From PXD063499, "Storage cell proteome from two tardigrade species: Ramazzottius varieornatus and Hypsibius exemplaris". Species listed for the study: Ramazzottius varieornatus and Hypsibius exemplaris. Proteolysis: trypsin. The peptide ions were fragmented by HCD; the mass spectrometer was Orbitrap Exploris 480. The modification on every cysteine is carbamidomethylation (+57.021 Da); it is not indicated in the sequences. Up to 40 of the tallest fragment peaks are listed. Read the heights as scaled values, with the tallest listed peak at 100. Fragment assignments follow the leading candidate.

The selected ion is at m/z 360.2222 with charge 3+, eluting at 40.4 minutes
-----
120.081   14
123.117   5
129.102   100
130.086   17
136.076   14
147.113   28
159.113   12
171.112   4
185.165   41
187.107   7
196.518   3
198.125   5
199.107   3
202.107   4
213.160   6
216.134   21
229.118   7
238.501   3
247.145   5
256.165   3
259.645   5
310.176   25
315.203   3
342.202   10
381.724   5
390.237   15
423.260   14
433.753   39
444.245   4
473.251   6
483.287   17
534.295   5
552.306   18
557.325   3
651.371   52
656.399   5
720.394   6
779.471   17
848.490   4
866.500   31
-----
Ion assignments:
129.102 → y1-H2O
130.086 → y1-NH3
136.076 → imm(Y)
147.113 → y1
159.113 → int VS-CO
185.165 → a2
187.107 → int VS
198.125 → int SK-H2O
213.160 → b2
216.134 → int SK
229.118 → int VE
310.176 → y2
315.203 → int VSK
342.202 → int VEL
381.724 → y6-NH3^2
390.237 → y6^2
423.260 → y3
433.753 → y7^2
444.245 → int SKVE
483.287 → y8^2
534.295 → y4-H2O
552.306 → y4
651.371 → y5
656.399 → b6
779.471 → y6
848.490 → y7-H2O
866.500 → y7
Interpretation: IVSKVELYK (prob. 0.99)
Modified residues: none
Monoisotopic mass: 1077.6434 Da
Bond coverage: 8 of 8
Neutral mass: 1077.645 Da